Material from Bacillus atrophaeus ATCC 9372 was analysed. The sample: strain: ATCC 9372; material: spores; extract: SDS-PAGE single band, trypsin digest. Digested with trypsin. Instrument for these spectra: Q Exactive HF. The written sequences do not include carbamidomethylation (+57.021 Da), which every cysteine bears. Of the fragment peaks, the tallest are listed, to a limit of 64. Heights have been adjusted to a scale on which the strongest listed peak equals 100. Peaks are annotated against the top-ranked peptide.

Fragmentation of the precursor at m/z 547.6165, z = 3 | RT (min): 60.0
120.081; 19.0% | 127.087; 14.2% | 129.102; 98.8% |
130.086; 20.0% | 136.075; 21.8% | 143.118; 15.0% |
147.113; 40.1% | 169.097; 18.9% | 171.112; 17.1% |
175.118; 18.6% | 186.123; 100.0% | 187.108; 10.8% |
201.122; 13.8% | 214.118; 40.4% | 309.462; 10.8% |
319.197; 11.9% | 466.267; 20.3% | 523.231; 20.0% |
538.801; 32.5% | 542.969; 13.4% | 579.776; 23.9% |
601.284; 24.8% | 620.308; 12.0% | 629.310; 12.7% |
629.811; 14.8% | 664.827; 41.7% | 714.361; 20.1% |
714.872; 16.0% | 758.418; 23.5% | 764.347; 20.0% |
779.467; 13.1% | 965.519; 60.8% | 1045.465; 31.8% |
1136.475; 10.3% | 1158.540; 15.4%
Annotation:
175.118,y(1)
601.284,y(5)
764.347,y(6)
1045.465,y(9)
523.231,y(9)^2
1158.540,y(10)
579.776,y(10)^2
629.310,y(11)^2
664.827,y(12)^2
714.361,y(13)^2
214.118,b(2)
620.308,y(11)-18^2
466.267,b(5)-17
186.123,a(2)
143.118,VA-28 internal
171.112,VA internal
201.122,LS internal
136.075,imm. Y
629.811,y(11)^2 isotope
First choice: NVVAVLSGHYHSAMR
Estimated probability: 0.99
Runners-up: none close
Modified residues: none
Molecular formula: C71H113N23O20S
Mass error: +1.4 ppm
Intensity explained: 54%
Cleavages seen: 8 of 14
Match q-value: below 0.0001
Protein: Exported phosphohydrolase (BATR1942_15425, A0ABM5M1R6)
Location: 1116-1130
Observed mass: 1639.828 Da
Order taken from the database: N1-V2, S7-H9, H11-M14